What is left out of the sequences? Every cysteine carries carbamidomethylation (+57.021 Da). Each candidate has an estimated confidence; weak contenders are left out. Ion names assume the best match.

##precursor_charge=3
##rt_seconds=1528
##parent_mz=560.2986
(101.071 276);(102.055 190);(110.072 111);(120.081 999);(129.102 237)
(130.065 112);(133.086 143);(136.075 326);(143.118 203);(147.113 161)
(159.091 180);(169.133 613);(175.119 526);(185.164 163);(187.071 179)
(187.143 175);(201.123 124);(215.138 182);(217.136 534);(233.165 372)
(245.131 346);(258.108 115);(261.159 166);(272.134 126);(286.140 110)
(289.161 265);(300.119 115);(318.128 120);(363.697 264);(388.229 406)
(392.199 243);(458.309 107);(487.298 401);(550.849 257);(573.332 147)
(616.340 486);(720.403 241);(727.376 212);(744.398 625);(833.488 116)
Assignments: y1+ +R (175.119), y2+ +N (289.161), y3+ +V (388.229), y4+ +V (487.298), y5+ +E (616.340), y6+ +Q (744.398), b2+ +LM (245.131), b3+ +F (392.199), y2-NH3+ (272.134), y6-NH3+ (727.376), y6-H2O++ (363.697), a2+ (217.136), internal IT-CO (187.143), internal IT (215.138), internal FI-CO (233.165), internal QE (258.108), internal FI (261.159), internal TDT-H2O (300.119), internal TDT (318.128), Imm-Q (101.071), Imm-E (102.055), Imm-F (120.081)
Match: LMFITDTIQEVVNR - 0.99
Modified residues: none
Formula: C74H123N19O23S
Calculated mass: 1677.8760 Da
Mass error: -1.2 ppm
Bond coverage: 8 of 13
Stretches of unproven order: L1-M2, I4-I8

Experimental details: Cleaved with trypsin. Spectra were acquired by HCD fragmentation; the instrument was Q Exactive HF.